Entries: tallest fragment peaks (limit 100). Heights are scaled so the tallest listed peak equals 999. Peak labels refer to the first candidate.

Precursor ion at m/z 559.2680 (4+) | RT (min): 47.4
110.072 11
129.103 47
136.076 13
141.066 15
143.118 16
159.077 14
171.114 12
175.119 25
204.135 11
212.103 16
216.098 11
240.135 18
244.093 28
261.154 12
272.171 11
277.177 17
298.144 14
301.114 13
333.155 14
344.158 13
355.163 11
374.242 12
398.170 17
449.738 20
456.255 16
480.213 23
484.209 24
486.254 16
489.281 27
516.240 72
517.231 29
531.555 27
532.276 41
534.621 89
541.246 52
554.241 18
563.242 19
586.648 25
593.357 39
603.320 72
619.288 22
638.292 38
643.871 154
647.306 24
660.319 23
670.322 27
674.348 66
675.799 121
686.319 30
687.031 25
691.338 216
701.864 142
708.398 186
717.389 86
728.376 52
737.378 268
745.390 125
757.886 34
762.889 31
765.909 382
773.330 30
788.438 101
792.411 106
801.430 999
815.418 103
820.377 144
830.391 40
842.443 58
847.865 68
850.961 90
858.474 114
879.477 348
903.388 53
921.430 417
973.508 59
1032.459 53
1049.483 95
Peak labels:
204.135  y2
489.281  y4
691.338  y6
820.377  y7
921.430  y8
1049.483  y9
675.799  y12 2+
1032.459  y18 2+
171.114  b2
129.103  y1-H2O
516.240  y9-H2O 2+
143.118  a2
486.254  internal LEKD
Top hit: VALEKDEVDGEQTESDREGK (90%)
Molecular formula: C90H148N26O40
Calculated monoisotopic mass: 2233.0346 Da
Mass error: +3.7 ppm
Explained intensity: 21%
Bonds covered: 8 of 19
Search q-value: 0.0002
Neutral mass: 2233.043 Da

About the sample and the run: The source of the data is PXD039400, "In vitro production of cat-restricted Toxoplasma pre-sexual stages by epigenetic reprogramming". The study covers Homo sapiens and Toxoplasma gondii RH. Recorded for this sample: strain: RH AP2XII-1 mAID / AP2XI-2 mAID; material: infected human foreskin fibroblast cells; genotype: AP2XII-1 and AP2XI-2 conditional double knockdown (auxin-inducible degron); treatment: indole-3-acetic acid (AP2 depletion); time: 48 h; medium: DMEM with 10% fetal bovine serum. Proteins were proteolysed with trypsin. Which instrument? Q Exactive HF.